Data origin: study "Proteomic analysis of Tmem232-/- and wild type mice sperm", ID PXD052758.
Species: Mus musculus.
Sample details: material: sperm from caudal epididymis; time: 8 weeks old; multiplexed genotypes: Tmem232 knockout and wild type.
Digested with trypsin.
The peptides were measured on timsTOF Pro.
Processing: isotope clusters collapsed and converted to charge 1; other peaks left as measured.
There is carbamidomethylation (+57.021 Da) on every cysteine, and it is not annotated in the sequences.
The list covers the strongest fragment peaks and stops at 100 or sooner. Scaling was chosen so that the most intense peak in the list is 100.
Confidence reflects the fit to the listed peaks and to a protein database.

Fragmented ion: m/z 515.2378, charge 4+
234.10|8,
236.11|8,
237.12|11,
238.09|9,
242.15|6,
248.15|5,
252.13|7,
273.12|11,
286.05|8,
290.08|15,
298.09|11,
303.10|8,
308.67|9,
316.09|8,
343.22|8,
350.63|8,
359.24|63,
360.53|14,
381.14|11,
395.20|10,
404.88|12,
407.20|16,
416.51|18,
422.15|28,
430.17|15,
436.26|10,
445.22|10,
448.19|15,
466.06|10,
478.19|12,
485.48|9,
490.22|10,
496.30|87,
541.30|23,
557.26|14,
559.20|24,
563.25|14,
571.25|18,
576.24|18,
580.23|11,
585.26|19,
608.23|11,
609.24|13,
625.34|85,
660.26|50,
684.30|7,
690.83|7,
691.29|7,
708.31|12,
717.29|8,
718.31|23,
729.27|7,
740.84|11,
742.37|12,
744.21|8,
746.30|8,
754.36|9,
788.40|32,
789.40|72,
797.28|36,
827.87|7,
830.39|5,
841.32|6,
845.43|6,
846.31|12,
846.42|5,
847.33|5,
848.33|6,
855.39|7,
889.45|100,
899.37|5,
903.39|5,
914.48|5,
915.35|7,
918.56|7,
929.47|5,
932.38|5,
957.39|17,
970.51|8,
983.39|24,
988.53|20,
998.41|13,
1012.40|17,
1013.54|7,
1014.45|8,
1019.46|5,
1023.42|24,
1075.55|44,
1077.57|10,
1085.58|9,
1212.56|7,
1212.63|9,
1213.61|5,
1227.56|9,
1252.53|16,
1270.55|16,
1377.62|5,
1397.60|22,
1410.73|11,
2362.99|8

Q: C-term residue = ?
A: Arginine, R.

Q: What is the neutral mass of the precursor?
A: Subtract 1.00728 from the m/z and multiply the result by 4: 2056.922 Da.

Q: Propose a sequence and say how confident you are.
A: THCFNWHSVTYEHALR 98%

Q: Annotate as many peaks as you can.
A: 359.24 [y3 +ALR]; 496.30 [y4 +H]; 625.34 [y5 +E]; 788.40 [y6 +Y]; 889.45 [y7 +T]; 445.22 [y7 2+]; 988.53 [y8 +V]; 1075.55 [y9 +S]; 1212.63 [y10 +H]; 404.88 [y10 3+]; 830.39 [y13 2+ +FNW]; 660.26 [b5]; 983.39 [b7 +WH]; 585.26 [b9 2+ +SV]; 1270.55 [b10 +T]; 717.29 [b11 2+ +Y]; 970.51 [y8-H2O]; 690.83 [y11-H2O 2+]; 576.24 [b9-H2O 2+]; 1252.53 [b10-H2O]; 708.31 [b11-H2O 2+]; 422.15 [internal-CFN]; 559.20 [internal-HCFN]; 608.23 [internal-CFNW]

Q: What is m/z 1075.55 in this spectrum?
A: m/z 1075.55 is labelled y9, which refers to the last 9 residues (SVTYEHALR), charge 1+.

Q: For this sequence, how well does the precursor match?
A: Theory gives m/z 515.2404; the error is then -5.1 ppm.

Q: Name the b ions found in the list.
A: b5, b7, b9, b10 and b11.

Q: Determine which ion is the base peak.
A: What appears at m/z 889.45 is y7, namely the last 7 residues (TYEHALR), charge 1+.